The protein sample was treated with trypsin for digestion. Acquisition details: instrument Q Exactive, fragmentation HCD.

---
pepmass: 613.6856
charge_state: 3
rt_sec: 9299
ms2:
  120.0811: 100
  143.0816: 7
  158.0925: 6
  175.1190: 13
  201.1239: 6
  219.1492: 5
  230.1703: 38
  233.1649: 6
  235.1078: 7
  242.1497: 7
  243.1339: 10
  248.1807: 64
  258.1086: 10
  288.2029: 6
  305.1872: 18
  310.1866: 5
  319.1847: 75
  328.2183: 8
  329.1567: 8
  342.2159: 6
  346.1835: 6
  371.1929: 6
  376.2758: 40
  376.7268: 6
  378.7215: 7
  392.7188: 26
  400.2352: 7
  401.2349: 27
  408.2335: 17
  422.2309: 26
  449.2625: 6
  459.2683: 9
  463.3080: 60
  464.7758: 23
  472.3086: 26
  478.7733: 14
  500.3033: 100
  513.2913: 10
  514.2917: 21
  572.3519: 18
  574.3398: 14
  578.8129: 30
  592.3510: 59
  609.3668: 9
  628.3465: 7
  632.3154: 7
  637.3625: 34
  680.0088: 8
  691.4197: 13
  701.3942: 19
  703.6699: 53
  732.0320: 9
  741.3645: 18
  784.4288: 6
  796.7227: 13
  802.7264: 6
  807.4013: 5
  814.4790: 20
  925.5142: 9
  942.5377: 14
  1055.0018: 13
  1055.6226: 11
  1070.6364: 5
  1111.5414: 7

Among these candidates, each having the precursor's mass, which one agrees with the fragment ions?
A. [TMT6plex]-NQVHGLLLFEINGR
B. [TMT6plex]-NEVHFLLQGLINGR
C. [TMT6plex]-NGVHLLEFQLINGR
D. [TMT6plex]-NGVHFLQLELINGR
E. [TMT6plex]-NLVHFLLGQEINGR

[TMT6plex]-NGVHFLQLELINGR, labeled D. Ion types: b and y; matched: 3 for A, 4 for B, 8 for C, 16 for D and 3 for E.

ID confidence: confident, 99%
Matched peaks:
ion	m/z
F immonium	120.0811
y1-NH3	158.0925
y1	175.1190
tag ion	230.1703
int(LQ)	242.1497
int(LE)	243.1339
b4^2+	319.1847
y3-NH3	329.1567
y3	346.1835
int(QLE)	371.1929
b5^2+	392.7188
b2	401.2349
b6^2+	449.2625
y4	459.2683
a3	472.3086
b3	500.3033
b7^2+	513.2913
y5	572.3519
a4	609.3668
b4	637.3625
y6	701.3942
b5	784.4288
y7	814.4790
y8-NH3	925.5142
y8	942.5377
y9	1055.6226